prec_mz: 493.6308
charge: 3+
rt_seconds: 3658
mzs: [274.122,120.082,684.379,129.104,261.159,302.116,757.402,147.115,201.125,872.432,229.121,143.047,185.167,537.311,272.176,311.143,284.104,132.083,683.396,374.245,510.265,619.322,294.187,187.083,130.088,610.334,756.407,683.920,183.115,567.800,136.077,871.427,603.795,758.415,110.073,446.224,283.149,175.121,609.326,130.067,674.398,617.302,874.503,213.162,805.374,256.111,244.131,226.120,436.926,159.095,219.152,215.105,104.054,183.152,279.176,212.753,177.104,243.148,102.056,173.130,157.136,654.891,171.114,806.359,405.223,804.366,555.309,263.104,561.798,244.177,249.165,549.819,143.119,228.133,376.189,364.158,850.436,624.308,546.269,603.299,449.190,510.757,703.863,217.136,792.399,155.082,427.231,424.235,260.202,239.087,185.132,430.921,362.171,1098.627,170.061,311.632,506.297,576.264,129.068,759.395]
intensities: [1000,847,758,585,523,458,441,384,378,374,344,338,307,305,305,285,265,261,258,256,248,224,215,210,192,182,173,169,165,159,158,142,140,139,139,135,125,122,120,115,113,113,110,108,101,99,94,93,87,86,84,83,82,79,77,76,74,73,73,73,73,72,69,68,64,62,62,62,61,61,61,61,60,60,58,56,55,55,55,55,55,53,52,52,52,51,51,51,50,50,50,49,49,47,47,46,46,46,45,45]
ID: IGPLSHSILTEAIK 65%
Fragment matches: 102.06 = E immonium | 110.07 = H immonium | 129.10 = y1-18 | 130.09 = y1-17 | 143.12 = a2 | 147.12 = y1 | 171.11 = b2 | 260.20 = y2 | 436.93 = y12^3 | 506.30 = y9^2 | 549.82 = y10^2 | 610.33 = b12^2 | 654.89 = y12^2 | 674.40 = y6 | 683.40 = y13^2 | 1098.63 = y10

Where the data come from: The sample was sourced from Homo sapiens. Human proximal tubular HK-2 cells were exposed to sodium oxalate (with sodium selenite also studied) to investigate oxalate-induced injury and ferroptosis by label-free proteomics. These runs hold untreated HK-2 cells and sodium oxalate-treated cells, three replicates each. Recorded for this sample: strain: HK-2; material: cells; treatment: sodium oxalate. The sample was digested using trypsin. Which instrument and fragmentation? Q Exactive and HCD.